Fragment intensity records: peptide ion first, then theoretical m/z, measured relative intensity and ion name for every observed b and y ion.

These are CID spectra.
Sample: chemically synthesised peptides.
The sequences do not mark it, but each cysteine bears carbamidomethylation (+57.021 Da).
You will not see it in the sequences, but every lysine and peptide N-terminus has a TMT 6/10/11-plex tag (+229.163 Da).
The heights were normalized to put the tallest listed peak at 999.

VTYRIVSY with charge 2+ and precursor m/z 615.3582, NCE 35
-----
(182.08 70) y1
(269.11 240) y2
(319.19 10) y5^2+
(329.24 280) b1
(368.18 20) y3
(375.23 799) b4^2+
(400.72 10) y6^2+
(430.29 200) b2
(431.77 300) b5^2+
(451.24 20) y7^2+
(481.27 629) y4
(524.82 999) b7^2+
(593.35 649) b3
(637.37 50) y5
(749.45 50) b4
(800.43 160) y6
(862.53 30) b5
(901.48 839) y7
(961.60 100) b6
(1048.64 30) b7
-----

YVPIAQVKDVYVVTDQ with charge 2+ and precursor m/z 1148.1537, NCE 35
-----
(393.23 130) b1
(492.30 210) b2
(589.35 10) b3
(679.43 60) b8^2+
(702.44 50) b4
(736.95 330) b9^2+
(773.48 50) b5
(786.48 210) b10^2+
(853.98 70) y13^2+
(868.01 529) b11^2+
(901.53 60) b6
(902.51 20) y14^2+
(917.55 729) b12^2+
(967.08 619) b13^2+
(1000.60 50) b7
(1017.61 90) b14^2+
(1075.12 999) b15^2+
(1295.70 50) y9
(1357.86 30) b8
(1394.77 30) y10
(1472.89 40) b9
(1522.83 20) y11
(1571.96 30) b10
(1593.87 40) y12
(1735.02 20) b11
(1804.01 170) y14
(1834.09 10) b12
(1903.07 20) y15
-----

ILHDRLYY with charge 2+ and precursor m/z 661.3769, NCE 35
-----
(343.25 310) b1
(345.14 80) y2
(354.72 50) b4^2+
(432.77 490) b5^2+
(433.71 40) y6^2+
(456.34 280) b2
(458.23 80) y3
(489.31 300) b6^2+
(490.25 50) y7^2+
(570.84 509) b7^2+
(593.40 140) b3
(614.33 999) y4
(708.42 949) b4
(729.36 130) y5
(864.53 20) b5
(866.42 280) y6
(977.61 40) b6
(979.50 500) y7
-----

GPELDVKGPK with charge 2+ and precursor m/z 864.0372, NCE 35
-----
(287.19 30) b1
(376.28 90) y1
(384.24 10) b2
(473.33 160) y2
(493.84 260) y5^2+
(513.29 200) b3
(530.35 260) y3
(599.37 70) b7^2+
(607.90 80) y7^2+
(626.37 130) b4
(627.88 60) b8^2+
(672.42 20) y8^2+
(676.40 50) b9^2+
(720.94 180) y9^2+
(741.40 999) b5
(840.47 140) b6
(887.61 220) y4
(986.68 809) y5
(1101.70 160) y6
(1197.72 230) b7
(1214.79 130) y7
(1254.75 90) b8
(1351.80 20) b9
(1440.88 80) y9
-----

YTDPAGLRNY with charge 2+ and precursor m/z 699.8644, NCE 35
-----
(393.23 20) b1
(494.28 10) b2
(552.31 40) b8^2+
(565.31 10) y4
(609.31 999) b3
(777.40 10) b5
(790.42 829) y7
(834.42 10) b6
(947.50 10) b7
(1006.50 10) y9
-----